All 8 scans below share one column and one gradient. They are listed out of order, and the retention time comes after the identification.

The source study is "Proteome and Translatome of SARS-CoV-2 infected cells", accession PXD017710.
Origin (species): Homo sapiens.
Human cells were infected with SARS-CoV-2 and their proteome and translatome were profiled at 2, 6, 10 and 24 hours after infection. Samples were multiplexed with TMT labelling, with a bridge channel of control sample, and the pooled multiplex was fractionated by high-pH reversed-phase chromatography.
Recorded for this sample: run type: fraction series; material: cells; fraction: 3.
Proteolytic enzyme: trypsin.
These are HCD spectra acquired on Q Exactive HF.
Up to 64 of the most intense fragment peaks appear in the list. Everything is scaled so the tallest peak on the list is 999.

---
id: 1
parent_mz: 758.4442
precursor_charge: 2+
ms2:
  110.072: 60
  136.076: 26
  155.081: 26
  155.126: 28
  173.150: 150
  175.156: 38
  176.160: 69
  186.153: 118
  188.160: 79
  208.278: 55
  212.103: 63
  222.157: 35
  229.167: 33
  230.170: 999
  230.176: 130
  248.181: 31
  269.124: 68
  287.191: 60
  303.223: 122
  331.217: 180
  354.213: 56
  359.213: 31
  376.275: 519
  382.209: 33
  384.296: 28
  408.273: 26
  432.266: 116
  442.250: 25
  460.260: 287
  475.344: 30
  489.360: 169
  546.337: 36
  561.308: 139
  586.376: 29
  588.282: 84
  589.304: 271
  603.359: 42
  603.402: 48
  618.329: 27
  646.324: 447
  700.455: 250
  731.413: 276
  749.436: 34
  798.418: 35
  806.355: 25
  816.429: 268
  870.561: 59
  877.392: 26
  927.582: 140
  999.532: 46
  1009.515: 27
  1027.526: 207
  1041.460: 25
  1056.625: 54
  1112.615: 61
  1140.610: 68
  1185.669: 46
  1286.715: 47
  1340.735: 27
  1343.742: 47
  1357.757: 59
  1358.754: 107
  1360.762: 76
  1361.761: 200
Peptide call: [TMT6plex]-TEEGLGPNIK[TMT6plex] - very strong
Assignments: 155.081 is int(GP), 212.103 is int(PN), 230.170 is intact tag, 269.124 is int(GPN), 303.223 is a1, 331.217 is b1, 376.275 is y1, 382.209 is int(LGPN), 432.266 is a2, 442.250 is b2-H2O, 460.260 is b2, 489.360 is y2, 561.308 is a3, 586.376 is y3-NH3, 589.304 is b3, 603.402 is y3, 618.329 is a4, 646.324 is b4, 700.455 is y4, 749.436 is precursor-H2O^2+, 798.418 is b6-H2O, 816.429 is b6, 870.561 is y6, 927.582 is y7, 999.532 is a8, 1009.515 is b8-H2O, 1027.526 is b8, 1056.625 is y8, 1112.615 is a9, 1140.610 is b9, 1185.669 is y9
tR = 51.9 min

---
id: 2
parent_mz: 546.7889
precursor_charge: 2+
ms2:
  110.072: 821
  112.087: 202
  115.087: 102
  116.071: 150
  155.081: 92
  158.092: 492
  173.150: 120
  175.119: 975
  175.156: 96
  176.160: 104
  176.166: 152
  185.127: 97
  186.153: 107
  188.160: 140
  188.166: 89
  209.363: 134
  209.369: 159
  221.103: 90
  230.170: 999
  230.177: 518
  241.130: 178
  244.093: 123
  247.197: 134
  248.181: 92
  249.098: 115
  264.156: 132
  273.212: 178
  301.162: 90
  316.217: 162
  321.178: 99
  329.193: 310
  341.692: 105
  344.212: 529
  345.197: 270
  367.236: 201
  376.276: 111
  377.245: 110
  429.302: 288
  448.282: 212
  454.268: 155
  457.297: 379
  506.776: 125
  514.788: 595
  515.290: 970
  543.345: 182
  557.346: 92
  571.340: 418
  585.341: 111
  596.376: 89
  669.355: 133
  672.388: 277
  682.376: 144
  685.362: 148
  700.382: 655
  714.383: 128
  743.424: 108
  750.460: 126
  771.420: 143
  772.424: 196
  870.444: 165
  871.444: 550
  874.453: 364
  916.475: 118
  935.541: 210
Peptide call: [TMT6plex]-NINEAM[Oxidation]R - very strong
Assignments: 112.087 is immonium R-NH3, 158.092 is y1-NH3, 175.119 is y1, 230.170 is intact tag, 316.217 is a1, 329.193 is y3-CH4SO, 344.212 is b1, 429.302 is a2, 457.297 is b2, 514.788 is precursor-CH4SO^2+, 543.345 is a3, 571.340 is b3, 672.388 is a4, 682.376 is b4-H2O, 685.362 is y6-CH4SO, 700.382 is b4, 743.424 is a5, 771.420 is b5
tR = 12.3 min

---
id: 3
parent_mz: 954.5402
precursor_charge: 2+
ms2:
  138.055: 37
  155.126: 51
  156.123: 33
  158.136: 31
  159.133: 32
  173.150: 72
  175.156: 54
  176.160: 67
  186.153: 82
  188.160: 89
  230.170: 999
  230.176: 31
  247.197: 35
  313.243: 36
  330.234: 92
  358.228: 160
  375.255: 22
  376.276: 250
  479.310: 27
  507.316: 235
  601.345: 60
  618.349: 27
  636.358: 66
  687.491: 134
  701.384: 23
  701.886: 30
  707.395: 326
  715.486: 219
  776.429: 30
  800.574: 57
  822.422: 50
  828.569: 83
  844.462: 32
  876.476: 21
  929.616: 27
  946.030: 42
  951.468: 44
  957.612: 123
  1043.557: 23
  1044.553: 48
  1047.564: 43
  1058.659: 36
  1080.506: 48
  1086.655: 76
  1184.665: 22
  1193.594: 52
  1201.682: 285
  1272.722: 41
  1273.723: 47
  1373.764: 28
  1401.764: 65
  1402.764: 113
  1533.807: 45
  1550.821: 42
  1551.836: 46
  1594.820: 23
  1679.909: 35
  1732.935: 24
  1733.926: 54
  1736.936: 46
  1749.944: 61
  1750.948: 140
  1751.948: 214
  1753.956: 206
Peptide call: [TMT6plex]-QK[TMT6plex]LEEDAEMK[TMT6plex] - very strong
Assignments: 230.170 is intact tag, 330.234 is a1, 358.228 is b1, 376.276 is y1, 507.316 is y2, 601.345 is b6^2+, 618.349 is y3-H2O, 636.358 is y3, 687.491 is a2, 701.384 is b8^2+, 701.886 is b8^2+ 13C, 707.395 is y4, 715.486 is b2, 800.574 is a3, 822.422 is y5, 828.569 is b3, 929.616 is a4, 946.030 is precursor-NH3^2+, 951.468 is y6, 957.612 is b4, 1058.659 is a5, 1080.506 is y7, 1086.655 is b5, 1184.665 is b6-NH3, 1193.594 is y8, 1201.682 is b6, 1272.722 is b7, 1273.723 is b7 13C, 1373.764 is a8, 1401.764 is b8
tR = 45.8 min

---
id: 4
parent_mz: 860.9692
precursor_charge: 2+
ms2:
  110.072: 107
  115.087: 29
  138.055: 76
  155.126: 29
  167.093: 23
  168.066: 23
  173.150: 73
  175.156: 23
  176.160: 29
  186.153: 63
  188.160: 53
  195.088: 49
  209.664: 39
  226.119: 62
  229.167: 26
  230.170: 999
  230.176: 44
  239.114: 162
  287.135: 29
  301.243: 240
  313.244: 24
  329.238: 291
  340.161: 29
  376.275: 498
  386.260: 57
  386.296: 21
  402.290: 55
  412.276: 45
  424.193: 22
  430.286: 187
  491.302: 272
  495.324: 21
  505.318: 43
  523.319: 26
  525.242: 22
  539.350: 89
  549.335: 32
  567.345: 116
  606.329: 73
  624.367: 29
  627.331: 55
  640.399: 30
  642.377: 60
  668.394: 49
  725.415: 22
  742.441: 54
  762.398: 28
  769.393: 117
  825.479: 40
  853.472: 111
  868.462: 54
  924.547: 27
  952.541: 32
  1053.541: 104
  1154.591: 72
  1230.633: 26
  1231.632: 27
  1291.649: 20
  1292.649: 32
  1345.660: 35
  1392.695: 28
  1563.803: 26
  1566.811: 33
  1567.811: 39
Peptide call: [TMT6plex]-VTHTGQVYDDK[TMT6plex] - very strong
Assignments: 110.072 is immonium H, 230.170 is intact tag, 239.114 is int(TH), 287.135 is int(TGQ), 301.243 is a1, 329.238 is b1, 340.161 is int(THT), 376.275 is y1, 402.290 is a2, 412.276 is b2-H2O, 424.193 is int(HTGQ), 430.286 is b2, 491.302 is y2, 539.350 is a3, 549.335 is b3-H2O, 567.345 is b3, 606.329 is y3, 640.399 is a4, 668.394 is b4, 725.415 is b5, 769.393 is y4, 825.479 is a6, 853.472 is b6, 868.462 is y5, 924.547 is a7, 952.541 is b7, 1053.541 is y7, 1154.591 is y8, 1230.633 is b9, 1231.632 is b9 13C, 1291.649 is y9, 1345.660 is b10, 1392.695 is y10
tR = 24.5 min

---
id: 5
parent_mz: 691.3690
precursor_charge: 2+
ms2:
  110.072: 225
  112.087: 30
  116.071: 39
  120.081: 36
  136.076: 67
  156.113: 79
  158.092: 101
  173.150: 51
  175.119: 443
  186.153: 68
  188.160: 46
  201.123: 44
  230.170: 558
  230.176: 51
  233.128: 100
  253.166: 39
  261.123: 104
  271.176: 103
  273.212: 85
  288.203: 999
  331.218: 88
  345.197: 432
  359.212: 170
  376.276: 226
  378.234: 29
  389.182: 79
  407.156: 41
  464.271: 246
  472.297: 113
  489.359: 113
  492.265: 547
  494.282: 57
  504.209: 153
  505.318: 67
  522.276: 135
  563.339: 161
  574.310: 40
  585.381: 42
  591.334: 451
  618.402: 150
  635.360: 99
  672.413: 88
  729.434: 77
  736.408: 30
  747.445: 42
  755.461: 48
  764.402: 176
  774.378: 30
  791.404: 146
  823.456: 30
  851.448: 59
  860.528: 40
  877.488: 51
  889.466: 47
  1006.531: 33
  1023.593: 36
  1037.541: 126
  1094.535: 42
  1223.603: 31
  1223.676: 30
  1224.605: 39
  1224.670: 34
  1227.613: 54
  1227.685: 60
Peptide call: [TMT6plex]-DFVPYQDIR - very strong
Assignments: 112.087 is immonium R-NH3, 120.081 is immonium F, 136.076 is immonium Y, 158.092 is y1-NH3, 175.119 is y1, 230.170 is intact tag, 233.128 is int(PY-CO), 261.123 is int(PY), 271.176 is y2-NH3, 288.203 is y2, 345.197 is b1, 389.182 is int(PYQ), 407.156 is int(YQD), 464.271 is a2, 492.265 is b2, 504.209 is int(PYQD), 563.339 is a3, 591.334 is b3, 774.378 is y6-NH3, 791.404 is y6, 823.456 is a5, 851.448 is b5, 1037.541 is y8, 1094.535 is b7
Likely interfering peptide: [TMT6plex]-LELSGC[Carbamidomethyl]EQGLHEIK[TMT6plex], charge 3, m/z 691.05; its peaks: 376.276 is y1, 472.297 is b2, 489.359 is y2, 585.381 is b3, 618.402 is y3, 672.413 is b4, 729.434 is b5, 755.461 is y4, 889.466 is b6
tR = 71.9 min

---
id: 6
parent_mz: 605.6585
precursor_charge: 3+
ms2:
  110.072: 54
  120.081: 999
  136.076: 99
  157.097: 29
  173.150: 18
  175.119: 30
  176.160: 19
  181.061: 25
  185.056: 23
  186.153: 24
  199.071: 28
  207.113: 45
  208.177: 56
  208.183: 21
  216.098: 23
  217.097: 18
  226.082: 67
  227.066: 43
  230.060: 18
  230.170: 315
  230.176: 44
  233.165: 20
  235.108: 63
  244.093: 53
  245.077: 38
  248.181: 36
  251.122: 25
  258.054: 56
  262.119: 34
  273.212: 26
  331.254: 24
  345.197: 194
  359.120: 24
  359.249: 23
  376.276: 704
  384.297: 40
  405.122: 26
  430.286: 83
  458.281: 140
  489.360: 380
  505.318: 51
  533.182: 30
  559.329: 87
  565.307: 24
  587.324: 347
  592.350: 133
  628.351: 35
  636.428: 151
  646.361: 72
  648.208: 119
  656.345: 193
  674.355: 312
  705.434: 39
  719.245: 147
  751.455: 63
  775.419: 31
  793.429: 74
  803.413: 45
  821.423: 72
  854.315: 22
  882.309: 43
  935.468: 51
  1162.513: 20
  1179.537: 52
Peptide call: [TMT6plex]-DLESFNEDFLK[TMT6plex] - very strong
Assignments: 120.081 is immonium F, 207.113 is int(SF-CO), 216.098 is int(NE-CO), 217.097 is int(SF-H2O), 226.082 is int(NE-H2O), 227.066 is int(ED-H2O), 230.170 is intact tag, 235.108 is int(SF), 244.093 is int(NE), 245.077 is int(ED), 262.119 is int(FN), 345.197 is b1, 359.120 is int(NED), 359.249 is y1-NH3, 376.276 is y1, 430.286 is a2, 458.281 is b2, 489.360 is y2, 559.329 is a3, 587.324 is b3, 636.428 is y3, 646.361 is a4, 656.345 is b4-H2O, 674.355 is b4, 751.455 is y4, 793.429 is a5, 803.413 is b5-H2O, 821.423 is b5, 935.468 is b6, 1162.513 is b8-NH3, 1179.537 is b8
tR = 109.6 min

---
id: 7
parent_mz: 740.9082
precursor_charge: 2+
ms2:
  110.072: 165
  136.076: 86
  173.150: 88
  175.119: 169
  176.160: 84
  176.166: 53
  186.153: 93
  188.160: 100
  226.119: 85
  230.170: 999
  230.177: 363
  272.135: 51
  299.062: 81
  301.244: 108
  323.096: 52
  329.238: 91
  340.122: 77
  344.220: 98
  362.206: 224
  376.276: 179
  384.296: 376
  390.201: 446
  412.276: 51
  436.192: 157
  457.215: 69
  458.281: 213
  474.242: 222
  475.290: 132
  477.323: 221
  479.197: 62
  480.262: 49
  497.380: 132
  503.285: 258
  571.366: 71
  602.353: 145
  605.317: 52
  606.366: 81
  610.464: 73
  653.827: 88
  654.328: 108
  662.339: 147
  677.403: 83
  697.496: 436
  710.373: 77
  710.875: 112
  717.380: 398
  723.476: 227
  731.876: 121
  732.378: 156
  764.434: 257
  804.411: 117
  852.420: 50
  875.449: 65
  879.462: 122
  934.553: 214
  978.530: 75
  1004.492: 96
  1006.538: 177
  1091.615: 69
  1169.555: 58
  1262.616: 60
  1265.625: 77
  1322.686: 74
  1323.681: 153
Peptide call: [TMT6plex]-C[Carbamidomethyl]LVDSAETK[TMT6plex] - very strong
Assignments: 230.170 is intact tag, 362.206 is a1, 376.276 is y1, 390.201 is b1, 475.290 is a2, 477.323 is y2, 503.285 is b2, 602.353 is b3, 606.366 is y3, 677.403 is y4, 717.380 is b4, 764.434 is y5, 804.411 is b5, 875.449 is b6, 879.462 is y6, 978.530 is y7, 1004.492 is b7, 1091.615 is y8
tR = 43.8 min

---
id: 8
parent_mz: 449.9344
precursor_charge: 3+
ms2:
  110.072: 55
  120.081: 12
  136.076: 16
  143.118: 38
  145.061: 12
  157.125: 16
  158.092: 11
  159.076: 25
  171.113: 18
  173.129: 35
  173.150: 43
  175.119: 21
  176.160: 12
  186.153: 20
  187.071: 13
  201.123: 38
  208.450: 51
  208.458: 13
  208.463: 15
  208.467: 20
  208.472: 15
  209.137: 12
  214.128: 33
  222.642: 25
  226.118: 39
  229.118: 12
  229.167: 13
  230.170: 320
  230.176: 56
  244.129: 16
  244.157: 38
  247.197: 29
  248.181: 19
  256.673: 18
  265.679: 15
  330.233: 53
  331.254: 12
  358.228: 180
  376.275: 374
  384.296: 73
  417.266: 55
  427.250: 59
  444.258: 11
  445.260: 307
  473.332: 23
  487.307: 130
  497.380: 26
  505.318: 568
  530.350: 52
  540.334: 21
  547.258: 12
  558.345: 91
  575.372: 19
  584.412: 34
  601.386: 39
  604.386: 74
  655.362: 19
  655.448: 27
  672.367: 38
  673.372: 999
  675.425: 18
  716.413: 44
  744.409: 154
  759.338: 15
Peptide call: [TMT6plex]-QSLDAVEK[TMT6plex] - very strong
Assignments: 143.118 is int(AV-CO), 159.076 is int(DA-CO), 171.113 is int(AV), 173.129 is int(SL-CO), 187.071 is int(DA), 201.123 is int(SL), 229.118 is int(LD), 230.170 is intact tag, 244.157 is y2-H2O^2+, 330.233 is a1, 358.228 is b1, 376.275 is y1, 417.266 is a2, 427.250 is b2-H2O, 444.258 is precursor-NH3^3+, 445.260 is b2, 487.307 is y2-H2O, 505.318 is y2, 530.350 is a3, 540.334 is b3-H2O, 558.345 is b3, 604.386 is y3, 655.362 is b4-H2O, 673.372 is b4, 675.425 is y4, 716.413 is a5, 744.409 is b5
tR = 41.3 min